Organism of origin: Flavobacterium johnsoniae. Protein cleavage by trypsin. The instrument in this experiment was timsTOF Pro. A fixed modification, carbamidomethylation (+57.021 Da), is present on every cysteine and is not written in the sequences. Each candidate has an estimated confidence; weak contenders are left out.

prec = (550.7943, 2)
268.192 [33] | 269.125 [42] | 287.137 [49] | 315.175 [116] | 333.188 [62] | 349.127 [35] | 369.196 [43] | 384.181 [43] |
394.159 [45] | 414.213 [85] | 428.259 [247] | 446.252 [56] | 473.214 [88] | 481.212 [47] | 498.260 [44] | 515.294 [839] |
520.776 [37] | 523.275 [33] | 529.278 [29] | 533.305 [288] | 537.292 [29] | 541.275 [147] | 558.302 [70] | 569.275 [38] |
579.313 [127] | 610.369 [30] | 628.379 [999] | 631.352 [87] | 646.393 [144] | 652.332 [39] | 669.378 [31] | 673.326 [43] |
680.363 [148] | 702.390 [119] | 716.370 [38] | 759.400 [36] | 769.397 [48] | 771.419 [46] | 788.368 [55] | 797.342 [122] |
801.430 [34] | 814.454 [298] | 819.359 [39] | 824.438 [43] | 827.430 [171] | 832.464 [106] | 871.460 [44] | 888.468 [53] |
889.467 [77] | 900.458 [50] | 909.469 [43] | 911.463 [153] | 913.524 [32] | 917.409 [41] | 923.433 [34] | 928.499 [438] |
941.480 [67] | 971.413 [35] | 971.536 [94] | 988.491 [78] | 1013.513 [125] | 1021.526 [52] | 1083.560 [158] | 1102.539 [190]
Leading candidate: ATNWLSIAS(-h2o)R
How sure: 0.80
Observed mass: 1099.574 Da
Peak assignments:
- 269.125: b3-H2O+
- 287.137: b3+
- 315.175: y3+
- 414.213: int NWL
- 428.259: y4+
- 473.214: b4+
- 498.260: y5-NH3+
- 515.294: y5+
- 569.275: b5-NH3+
- 610.369: y6-H2O+
- 628.379: y6+
- 673.326: b6+
- 769.397: b7-NH3+
- 814.454: y7+
- 911.463: y8-NH3+
- 928.499: y8+